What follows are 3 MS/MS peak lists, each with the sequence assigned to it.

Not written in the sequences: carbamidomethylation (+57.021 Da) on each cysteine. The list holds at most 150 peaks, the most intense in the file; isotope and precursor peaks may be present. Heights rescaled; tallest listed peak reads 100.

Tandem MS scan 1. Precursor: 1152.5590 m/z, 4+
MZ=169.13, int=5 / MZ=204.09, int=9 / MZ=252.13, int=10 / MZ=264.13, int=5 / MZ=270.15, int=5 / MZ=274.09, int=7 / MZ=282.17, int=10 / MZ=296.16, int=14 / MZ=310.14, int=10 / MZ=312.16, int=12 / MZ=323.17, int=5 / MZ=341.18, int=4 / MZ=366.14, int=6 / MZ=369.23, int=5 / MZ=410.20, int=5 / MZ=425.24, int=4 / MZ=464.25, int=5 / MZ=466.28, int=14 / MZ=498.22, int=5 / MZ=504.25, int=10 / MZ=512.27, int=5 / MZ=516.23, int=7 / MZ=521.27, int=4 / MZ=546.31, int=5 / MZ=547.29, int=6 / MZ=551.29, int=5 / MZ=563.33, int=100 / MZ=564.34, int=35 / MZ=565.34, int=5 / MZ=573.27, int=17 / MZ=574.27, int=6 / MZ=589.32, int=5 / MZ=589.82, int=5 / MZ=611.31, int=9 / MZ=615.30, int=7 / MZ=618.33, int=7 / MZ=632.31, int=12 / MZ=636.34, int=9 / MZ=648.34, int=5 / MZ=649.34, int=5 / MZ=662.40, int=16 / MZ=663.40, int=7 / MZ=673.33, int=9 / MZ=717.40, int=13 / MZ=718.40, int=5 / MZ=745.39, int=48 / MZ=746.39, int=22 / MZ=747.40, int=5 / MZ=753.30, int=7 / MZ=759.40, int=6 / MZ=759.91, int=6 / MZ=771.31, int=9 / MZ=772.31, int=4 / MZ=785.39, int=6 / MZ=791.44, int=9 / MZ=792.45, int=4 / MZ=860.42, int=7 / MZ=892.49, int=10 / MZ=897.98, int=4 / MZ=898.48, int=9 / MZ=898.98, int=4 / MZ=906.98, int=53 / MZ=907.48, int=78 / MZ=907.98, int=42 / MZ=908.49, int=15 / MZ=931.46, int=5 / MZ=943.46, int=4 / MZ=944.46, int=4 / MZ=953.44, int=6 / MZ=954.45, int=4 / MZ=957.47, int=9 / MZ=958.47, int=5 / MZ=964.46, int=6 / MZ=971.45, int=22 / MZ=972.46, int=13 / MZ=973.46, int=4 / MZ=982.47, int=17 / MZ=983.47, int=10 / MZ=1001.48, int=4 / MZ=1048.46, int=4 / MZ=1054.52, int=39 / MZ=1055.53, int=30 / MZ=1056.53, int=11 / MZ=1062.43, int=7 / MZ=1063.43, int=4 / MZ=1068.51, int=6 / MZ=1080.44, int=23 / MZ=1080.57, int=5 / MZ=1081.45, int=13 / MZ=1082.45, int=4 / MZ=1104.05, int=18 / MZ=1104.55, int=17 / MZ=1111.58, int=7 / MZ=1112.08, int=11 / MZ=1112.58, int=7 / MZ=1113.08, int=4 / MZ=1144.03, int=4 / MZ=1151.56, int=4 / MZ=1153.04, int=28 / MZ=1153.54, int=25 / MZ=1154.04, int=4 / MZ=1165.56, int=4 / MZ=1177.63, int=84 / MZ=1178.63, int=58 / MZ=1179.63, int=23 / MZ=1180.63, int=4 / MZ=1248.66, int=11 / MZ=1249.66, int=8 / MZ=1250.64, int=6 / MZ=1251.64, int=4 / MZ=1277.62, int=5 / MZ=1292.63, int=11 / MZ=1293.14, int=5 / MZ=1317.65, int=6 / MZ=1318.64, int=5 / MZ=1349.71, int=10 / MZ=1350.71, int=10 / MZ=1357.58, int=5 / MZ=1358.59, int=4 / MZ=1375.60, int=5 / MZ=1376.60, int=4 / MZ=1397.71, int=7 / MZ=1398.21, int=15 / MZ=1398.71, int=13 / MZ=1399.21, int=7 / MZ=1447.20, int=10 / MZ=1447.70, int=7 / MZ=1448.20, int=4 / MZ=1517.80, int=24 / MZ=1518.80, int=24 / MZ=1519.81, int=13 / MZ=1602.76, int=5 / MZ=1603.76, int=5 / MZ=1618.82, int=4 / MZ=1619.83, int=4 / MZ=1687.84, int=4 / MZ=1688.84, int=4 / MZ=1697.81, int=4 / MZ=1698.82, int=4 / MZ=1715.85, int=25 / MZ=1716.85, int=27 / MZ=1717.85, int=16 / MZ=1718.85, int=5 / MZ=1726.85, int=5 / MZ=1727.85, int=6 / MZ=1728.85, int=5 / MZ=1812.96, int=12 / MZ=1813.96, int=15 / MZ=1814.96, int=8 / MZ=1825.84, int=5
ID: GEPVDLSCLPPPPDQLPPDPPS[Phospho]PPSQPPTPATAPSTTEVPPPPR 0.95
Elemental formula: C202H313N50O69PS
Calculated mass: 4606.1979 Da
Precursor error: +2.0 ppm
Matched peaks: y3 at 369.23, y4 at 466.28, y5 at 563.33, y5^2+ at 282.17, y6 at 662.40, y7 at 791.44, y8 at 892.49, y10 at 1080.57, y11 at 1177.63, y11^2+ at 589.32, y12 at 1248.66, y13 at 1349.71, y15 at 1517.80, y15^2+ at 759.40, y18 at 1812.96, y18^2+ at 906.98, y22^2+ at 1111.58, b5 at 498.22, b6 at 611.31, b9 at 971.45, b10 at 1068.51, b11 at 1165.56, b15 at 1602.76, b16 at 1715.85, y5-17 at 546.31, y18-18^2+ at 897.98, y28-98^2+ at 1397.71, b9-18 at 953.44, a9 at 943.46, a16 at 1687.84, int. TPA-18 at 252.13, int. TPA at 270.15, int. PPT at 296.16, int. PPD at 310.14, int. PVD at 312.16, int. QPP at 323.17, int. PATA at 341.18, int. PPSQ at 410.20, int. PVDL at 425.24, int. PPTPA at 464.25, int. PPPPD at 504.25, int. PVDLS at 512.27, int. PSTTE at 516.23, int. PPDQL at 551.29, int. PSTTEV at 615.30, int. PPPPDQ at 632.31, int. PPPDQL at 648.34, y5 isotope at 564.34, y5 2nd isotope at 565.34, y11^2+ isotope at 589.82, y6 isotope at 663.40, y15^2+ isotope at 759.91, y7 isotope at 792.45, y18^2+ isotope at 907.48, y18^2+ 2nd isotope at 907.98, y18^2+ 3rd isotope at 908.49, a9 isotope at 944.46, b9-18 isotope at 954.45, b9 isotope at 972.46, b9 2nd isotope at 973.46, y22^2+ isotope at 1112.08, y22^2+ 2nd isotope at 1112.58, y22^2+ 3rd isotope at 1113.08, y11 isotope at 1178.63, y11 2nd isotope at 1179.63, y11 3rd isotope at 1180.63, y12 isotope at 1249.66, y13 isotope at 1350.71, y28-98^2+ isotope at 1398.21, y28-98^2+ 2nd isotope at 1398.71, y28-98^2+ 3rd isotope at 1399.21, y15 isotope at 1518.80, y15 2nd isotope at 1519.81, b15 isotope at 1603.76, a16 isotope at 1688.84, b16 isotope at 1716.85, b16 2nd isotope at 1717.85, b16 3rd isotope at 1718.85, y18 isotope at 1813.96, y18 2nd isotope at 1814.96

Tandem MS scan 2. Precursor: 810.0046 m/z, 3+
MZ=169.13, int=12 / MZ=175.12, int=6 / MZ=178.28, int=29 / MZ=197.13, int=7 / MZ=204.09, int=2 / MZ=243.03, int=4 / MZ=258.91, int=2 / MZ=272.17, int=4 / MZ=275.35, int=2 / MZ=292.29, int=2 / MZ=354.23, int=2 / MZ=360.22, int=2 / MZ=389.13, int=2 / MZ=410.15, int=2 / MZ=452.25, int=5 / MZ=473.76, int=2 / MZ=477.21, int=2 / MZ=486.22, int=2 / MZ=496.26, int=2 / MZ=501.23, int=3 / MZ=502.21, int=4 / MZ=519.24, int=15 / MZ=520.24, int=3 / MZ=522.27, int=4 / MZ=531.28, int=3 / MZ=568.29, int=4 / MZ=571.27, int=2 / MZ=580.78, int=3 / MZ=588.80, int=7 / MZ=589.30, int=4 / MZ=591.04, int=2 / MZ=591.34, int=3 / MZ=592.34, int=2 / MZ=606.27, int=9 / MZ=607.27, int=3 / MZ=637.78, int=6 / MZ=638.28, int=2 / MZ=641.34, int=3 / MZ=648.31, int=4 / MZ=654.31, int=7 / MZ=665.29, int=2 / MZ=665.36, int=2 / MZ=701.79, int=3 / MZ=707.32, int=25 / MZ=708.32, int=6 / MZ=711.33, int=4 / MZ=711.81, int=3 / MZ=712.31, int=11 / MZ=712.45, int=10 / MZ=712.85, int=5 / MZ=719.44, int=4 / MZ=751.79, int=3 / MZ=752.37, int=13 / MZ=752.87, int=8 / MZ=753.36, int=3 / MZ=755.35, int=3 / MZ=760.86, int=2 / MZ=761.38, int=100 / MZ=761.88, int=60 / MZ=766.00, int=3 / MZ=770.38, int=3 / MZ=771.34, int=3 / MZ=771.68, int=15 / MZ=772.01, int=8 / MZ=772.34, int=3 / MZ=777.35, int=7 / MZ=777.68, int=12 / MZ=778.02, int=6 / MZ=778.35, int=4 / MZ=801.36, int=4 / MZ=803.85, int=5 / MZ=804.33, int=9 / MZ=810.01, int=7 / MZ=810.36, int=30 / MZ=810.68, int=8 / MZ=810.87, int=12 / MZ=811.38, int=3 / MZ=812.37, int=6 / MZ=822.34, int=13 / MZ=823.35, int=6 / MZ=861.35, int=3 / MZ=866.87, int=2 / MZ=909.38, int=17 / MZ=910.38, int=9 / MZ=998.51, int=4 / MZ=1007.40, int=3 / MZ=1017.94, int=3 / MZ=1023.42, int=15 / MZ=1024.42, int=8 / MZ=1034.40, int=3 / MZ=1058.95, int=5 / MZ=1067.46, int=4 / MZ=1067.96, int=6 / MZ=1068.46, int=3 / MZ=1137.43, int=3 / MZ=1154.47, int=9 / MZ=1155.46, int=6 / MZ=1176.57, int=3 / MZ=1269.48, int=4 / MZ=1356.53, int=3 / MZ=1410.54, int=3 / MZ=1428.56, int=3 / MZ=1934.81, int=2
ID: PVTHRKS[Phospho]DASDMNSDTSPSCR 0.98
Elemental formula: C91H151N32O40PS2
Calculated mass: 2426.9944 Da
Precursor error: -1.0 ppm
Matched peaks: y1 at 175.12, y4 at 519.24, y5 at 606.27, y6 at 707.32, y7 at 822.34, y8 at 909.38, y9 at 1023.42, y10 at 1154.47, y11 at 1269.48, y12 at 1356.53, b2 at 197.13, b5 at 591.34, b6 at 719.44, b6^2+ at 360.22, b8^2+ at 501.23, b11^2+ at 637.78, b14^2+ at 803.85, b15^2+ at 861.35, y4-17 at 502.21, y10-17 at 1137.43, y13-17 at 1410.54, y19-98^2+ at 1067.46, b8-98^2+ at 452.25, b10-98^2+ at 531.28, b10-18^2+ at 571.27, b11-98 at 1176.57, b11-98^2+ at 588.80, b12-98^2+ at 654.31, b13-98^2+ at 711.33, b15-98^2+ at 812.37, a2 at 169.13, precursor-98^3+ at 777.35, precursor-17^3+ at 804.33, precursor^3+ at 810.01, int. DASD at 389.13, y4 isotope at 520.24, b11-98^2+ isotope at 589.30, b5 isotope at 592.34, y5 isotope at 607.27, b11^2+ isotope at 638.28, y6 isotope at 708.32, precursor-98^3+ isotope at 777.68, precursor-98^3+ 2nd isotope at 778.02, precursor-98^3+ 3rd isotope at 778.35, y7 isotope at 823.35, y8 isotope at 910.38, y9 isotope at 1024.42, y19-98^2+ isotope at 1067.96, y19-98^2+ 2nd isotope at 1068.46, y10 isotope at 1155.46

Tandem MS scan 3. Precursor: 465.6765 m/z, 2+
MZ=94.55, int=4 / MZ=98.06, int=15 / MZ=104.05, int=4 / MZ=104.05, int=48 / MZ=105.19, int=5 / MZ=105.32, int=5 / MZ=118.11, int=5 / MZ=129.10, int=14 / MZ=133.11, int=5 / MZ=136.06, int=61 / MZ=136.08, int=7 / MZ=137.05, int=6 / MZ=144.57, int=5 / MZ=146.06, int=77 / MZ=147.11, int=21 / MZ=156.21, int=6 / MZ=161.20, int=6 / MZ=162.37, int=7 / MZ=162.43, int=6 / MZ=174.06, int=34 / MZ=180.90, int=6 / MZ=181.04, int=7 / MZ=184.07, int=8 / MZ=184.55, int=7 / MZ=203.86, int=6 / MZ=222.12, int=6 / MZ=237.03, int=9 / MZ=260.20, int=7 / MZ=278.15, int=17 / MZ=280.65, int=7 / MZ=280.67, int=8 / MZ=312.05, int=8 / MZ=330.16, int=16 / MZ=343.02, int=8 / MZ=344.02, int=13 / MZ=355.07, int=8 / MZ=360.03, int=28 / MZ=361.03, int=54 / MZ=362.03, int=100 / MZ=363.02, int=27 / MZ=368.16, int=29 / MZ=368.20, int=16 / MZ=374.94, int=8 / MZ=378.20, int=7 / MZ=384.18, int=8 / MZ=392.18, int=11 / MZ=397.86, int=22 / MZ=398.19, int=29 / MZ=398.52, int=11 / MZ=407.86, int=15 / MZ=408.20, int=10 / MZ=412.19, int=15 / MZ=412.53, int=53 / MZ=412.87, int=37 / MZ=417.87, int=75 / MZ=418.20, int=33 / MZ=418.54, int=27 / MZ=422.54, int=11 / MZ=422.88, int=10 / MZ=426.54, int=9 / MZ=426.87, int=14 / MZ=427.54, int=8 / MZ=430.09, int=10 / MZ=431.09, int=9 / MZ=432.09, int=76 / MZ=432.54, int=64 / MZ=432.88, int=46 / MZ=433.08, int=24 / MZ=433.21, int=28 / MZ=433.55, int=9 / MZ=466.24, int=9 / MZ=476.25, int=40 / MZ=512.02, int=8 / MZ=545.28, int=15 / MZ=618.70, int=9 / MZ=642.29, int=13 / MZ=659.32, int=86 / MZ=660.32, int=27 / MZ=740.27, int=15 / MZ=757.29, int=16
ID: [Acetyl]-MNS[Phospho]PTMK 0.95
Elemental formula: C34H60N9O15PS2
Calculated mass: 929.3388 Da
Precursor error: -0.4 ppm
Matched peaks: y1 at 147.11, y2 at 278.15, y4 at 476.25, y6 at 757.29, b1 at 174.06, y1-18 at 129.10, y5-98 at 545.28, y6-98 at 659.32, y6-17 at 740.27, y6-98^2+ at 330.16, a1 at 146.06, immonium M at 104.05, y6-98 isotope at 660.32

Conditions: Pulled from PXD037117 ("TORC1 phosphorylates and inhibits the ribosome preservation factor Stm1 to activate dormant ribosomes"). Species listed for the study: Saccharomyces cerevisiae and Homo sapiens. The study asks how TORC1 controls dormant ribosomes held by the preservation factor Stm1 under rapamycin or nitrogen starvation, and whether TORC1 phosphorylates Stm1 on re-feeding; the mammalian ortholog SERBP1 is also studied. The measurements were made on Orbitrap Fusion Lumos.